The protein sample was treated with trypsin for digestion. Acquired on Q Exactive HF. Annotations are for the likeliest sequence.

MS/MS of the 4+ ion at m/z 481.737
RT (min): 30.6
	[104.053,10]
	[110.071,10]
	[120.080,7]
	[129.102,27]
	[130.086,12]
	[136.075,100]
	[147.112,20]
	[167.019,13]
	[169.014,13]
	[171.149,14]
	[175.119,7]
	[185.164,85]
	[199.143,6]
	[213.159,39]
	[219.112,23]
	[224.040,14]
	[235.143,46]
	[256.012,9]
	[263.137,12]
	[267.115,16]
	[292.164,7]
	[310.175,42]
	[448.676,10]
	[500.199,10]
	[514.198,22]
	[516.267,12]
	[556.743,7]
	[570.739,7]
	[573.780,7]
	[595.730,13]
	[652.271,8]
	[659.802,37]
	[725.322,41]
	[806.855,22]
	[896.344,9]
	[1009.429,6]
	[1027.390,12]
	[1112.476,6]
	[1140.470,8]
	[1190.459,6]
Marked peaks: [(147.112, "y1 +K"), (310.175, "y2 +Y"), (516.267, "y8^2"), (573.780, "y9^2 +D"), (659.802, "y11^2 +GD"), (725.322, "y12^2 +M"), (806.855, "y13^2 +Y"), (213.159, "b2 +LV"), (129.102, "y1-H2O"), (130.086, "y1-NH3"), (292.164, "y2-H2O"), (185.164, "a2"), (171.149, "internal VV-CO"), (199.143, "internal VV"), (235.143, "internal VY-CO"), (263.137, "internal VY"), (104.053, "Imm-M"), (110.071, "Imm-H"), (136.075, "Imm-Y")]
Candidates, best first:
1. LVVYMGDDERGEHIYK, 99%
Matched intensity: 71% | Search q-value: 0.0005 | Observed mass: 1922.919 Da